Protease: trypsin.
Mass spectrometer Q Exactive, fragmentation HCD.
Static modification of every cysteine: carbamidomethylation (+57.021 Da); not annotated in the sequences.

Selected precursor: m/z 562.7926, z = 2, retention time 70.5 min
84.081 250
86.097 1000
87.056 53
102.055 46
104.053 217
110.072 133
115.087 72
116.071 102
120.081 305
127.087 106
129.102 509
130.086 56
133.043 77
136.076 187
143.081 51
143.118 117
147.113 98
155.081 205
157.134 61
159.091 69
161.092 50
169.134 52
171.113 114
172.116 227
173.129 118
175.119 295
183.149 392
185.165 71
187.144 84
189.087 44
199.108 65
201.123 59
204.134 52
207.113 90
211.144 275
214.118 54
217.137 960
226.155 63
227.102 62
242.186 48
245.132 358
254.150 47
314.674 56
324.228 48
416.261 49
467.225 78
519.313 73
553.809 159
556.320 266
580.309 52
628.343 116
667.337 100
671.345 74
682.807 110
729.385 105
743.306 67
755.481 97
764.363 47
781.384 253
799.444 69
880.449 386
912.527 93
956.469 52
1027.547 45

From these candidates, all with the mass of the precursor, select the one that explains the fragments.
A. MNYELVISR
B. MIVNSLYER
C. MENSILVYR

B; MIVNSLYER.

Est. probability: 99%
Ions assigned: Imm-L/I at 86.097, a2 at 217.137, y7 at 880.449, b2 at 245.132, y1 at 175.119, y6 at 781.384, Imm-M at 104.053, Imm-Y at 136.076, internal SL-CO at 173.129, y5 at 667.337, y3 at 467.225, internal SL at 201.123, internal VN at 214.118, Imm-N at 87.056, y4 at 580.309, y6-NH3 at 764.363, Imm-E at 102.055